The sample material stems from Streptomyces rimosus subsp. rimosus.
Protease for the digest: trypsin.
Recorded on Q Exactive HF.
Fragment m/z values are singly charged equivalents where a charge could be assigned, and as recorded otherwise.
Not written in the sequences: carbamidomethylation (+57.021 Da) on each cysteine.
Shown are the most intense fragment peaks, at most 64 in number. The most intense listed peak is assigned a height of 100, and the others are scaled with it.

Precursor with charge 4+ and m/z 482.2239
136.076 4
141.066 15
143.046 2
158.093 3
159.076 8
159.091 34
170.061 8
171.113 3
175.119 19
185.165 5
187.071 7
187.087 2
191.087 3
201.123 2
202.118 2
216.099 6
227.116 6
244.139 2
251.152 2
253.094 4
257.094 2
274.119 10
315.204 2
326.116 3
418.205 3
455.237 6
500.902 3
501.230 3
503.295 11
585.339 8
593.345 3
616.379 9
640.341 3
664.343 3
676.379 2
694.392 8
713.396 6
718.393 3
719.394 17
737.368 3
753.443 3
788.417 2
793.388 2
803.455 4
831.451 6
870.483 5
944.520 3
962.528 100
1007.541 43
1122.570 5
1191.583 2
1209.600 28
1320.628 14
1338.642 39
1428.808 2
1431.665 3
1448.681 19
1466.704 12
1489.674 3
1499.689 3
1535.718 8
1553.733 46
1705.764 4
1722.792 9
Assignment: ADWSQESDHERPLAER (prob. 99%)
Modifications: none
Mass error: +0.1 ppm
Bond coverage: 10 of 15
Source protein: Phosphoglyceromutase (SRIMR7_32060, A0ABY3Z917)
Location: 17-32
Neutral mass: 1924.866 Da
Stretches of unproven order: A1-D2, E10-R11, P12-E15
Peak labels:
  158.093 y1-NH3
  159.076 a2
  159.091 immonium W
  175.119 y1
  187.071 b2
  216.099 int. SQ
  253.094 int. DH
  274.119 int. WS
  585.339 y5
  870.483 y7
  1007.541 y8
  1122.570 y9
  1191.583 y10-H2O
  1209.600 y10
  1320.628 y11-H2O
  1338.642 y11
  1448.681 y12-H2O
  1466.704 y12
  1535.718 y13-H2O
  1553.733 y13
  1722.792 y14-NH3